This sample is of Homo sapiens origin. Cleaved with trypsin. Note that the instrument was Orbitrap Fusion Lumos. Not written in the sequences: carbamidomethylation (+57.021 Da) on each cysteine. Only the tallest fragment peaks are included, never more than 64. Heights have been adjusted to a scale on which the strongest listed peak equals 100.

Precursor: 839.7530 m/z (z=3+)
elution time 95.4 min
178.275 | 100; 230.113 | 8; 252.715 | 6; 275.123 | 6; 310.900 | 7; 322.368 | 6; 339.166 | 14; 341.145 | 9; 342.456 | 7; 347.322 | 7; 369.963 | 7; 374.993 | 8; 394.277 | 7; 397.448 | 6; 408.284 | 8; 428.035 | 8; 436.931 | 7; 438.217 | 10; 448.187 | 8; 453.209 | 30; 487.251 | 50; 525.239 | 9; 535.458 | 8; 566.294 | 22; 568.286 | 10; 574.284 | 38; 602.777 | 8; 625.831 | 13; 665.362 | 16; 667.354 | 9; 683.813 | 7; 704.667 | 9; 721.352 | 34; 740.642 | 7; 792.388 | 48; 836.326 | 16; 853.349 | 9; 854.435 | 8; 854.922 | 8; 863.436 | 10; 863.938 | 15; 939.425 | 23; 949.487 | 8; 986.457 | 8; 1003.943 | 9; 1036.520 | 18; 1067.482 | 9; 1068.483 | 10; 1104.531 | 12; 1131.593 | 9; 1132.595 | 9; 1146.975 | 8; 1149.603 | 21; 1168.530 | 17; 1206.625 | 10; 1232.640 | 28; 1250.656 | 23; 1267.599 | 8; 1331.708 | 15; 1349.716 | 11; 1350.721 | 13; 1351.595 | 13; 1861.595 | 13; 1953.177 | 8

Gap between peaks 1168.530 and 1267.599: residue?
The peaks are 99.069 apart, matching valine (V) with residue mass 99.068.

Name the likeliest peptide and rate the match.
* (pyro)-QVQNLVFHSLTVTQM(ox)AFSPNEK (very strong, 99%)

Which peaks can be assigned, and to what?
487.251: y4
574.284: y5
721.352: y6
792.388: y7
939.425: y8
1067.482: y9
1168.530: y10
1267.599: y11
339.166: b3
453.209: b4
566.294: b5
665.362: b6
949.487: b8
1036.520: b9
1149.603: b10
1250.656: b11
625.831: b11²⁺
1349.716: b12
863.436: b15²⁺
525.239: y9-H2O²⁺
1104.531: y10-CH4SO
1131.593: b10-H2O
1232.640: b11-H2O
1331.708: b12-H2O
854.435: b15-H2O²⁺
854.922: b15-NH3²⁺
230.113: int TQ
341.145: int PNE
448.187: int TQM(ox)A
863.938: b15²⁺ M+1
1068.483: y9 M+1
1132.595: b10-H2O M+1
1350.721: b12 M+1

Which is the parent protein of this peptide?
Elongator complex protein 2 (ELP2, Q6IA86), residues 606 to 627.

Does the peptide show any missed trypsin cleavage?
No missed cleavages.

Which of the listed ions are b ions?
b3, b4, b5, b6, b8, b9, b10, b11, b12 and b15.